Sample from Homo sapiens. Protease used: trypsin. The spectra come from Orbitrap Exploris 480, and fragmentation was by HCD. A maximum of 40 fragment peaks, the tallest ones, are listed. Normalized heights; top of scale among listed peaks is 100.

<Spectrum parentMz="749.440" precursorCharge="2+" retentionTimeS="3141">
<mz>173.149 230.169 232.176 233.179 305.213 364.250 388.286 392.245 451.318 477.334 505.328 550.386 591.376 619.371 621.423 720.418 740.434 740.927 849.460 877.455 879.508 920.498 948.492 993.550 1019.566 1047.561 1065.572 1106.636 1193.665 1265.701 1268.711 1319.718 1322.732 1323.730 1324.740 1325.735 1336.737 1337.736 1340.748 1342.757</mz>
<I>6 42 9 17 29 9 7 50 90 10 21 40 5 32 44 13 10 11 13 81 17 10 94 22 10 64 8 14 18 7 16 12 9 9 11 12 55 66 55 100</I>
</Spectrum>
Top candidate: [TMTpro]-SLNEEAVK[TMTpro]
Confidence in the match: near certain, 99%
Calculated mass: 1496.8696 Da
Matched intensity: 59%
Backbone bonds with an ion: 6 of 7
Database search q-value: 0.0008
Order not fixed by the main ion series: none
Peak labels: 948.492: b6, 451.318: y1, 877.455: b5, 1047.561: b7, 392.245: b1, 621.423: y3, 550.386: y2, 619.371: b3, 305.213: whole tag, 993.550: y6, 505.328: b2, 879.508: y5, 1106.636: y7, 849.460: a5, 740.927: precursor-NH3++, 920.498: a6, 1019.566: a7, 477.334: a2, 740.434: precursor-H2O++, 364.250: a1, 591.376: a3